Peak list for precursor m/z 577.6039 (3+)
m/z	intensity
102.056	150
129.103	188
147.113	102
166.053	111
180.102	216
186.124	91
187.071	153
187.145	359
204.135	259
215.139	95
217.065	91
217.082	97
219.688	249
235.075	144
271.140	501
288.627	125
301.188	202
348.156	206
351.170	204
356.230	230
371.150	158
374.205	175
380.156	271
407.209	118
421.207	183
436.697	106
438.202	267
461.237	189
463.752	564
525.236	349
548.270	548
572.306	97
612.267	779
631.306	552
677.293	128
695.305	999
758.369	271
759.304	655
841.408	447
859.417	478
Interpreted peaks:
ion	m/z
y1	147.113
y2	204.135
y3	351.170
y4	438.202
y5	525.236
y6	612.267
y7	759.304
y7 2+	380.156
y8 2+	436.697
b2	356.230
b4	572.306
b6	758.369
b7	859.417
y1-H2O	129.103
y2-H2O	186.124
y4-CH4SO	374.205
y5-CH4SO	461.237
y6-CH4SO	548.270
y7-CH4SO	695.305
y7-CH4SO 2+	348.156
y7-H2O 2+	371.150
b7-H2O	841.408
b7-H2O 2+	421.207
internal EG	187.071
internal TI-CO	187.145
internal TI	215.139
internal M(ox)S-H2O	217.065
internal SE	217.082
internal M(ox)S	235.075
imm. E	102.056
Putative IDs: {"LK(gg)SEGETIM(ox)SSSM(ox)GK": "99%"}
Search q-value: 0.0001; Organism: Homo sapiens; Precursor neutral mass: 1729.790 Da; Order not shown by the fragments: L1-K2, S3-E4, G5-E6

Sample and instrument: organism=Homo sapiens. Sample details: strain: U2OS; material: cells; treatment: MG132 (proteasome inhibitor); dose: 10 µM; time: 4 h; medium: DMEM with 10% fetal bovine serum; extract: diGly (K-ε-GG) antibody enrichment; fraction: pool P2. Digestion protease: trypsin. Tandem mass spectra were obtained on Q Exactive by means of HCD fragmentation.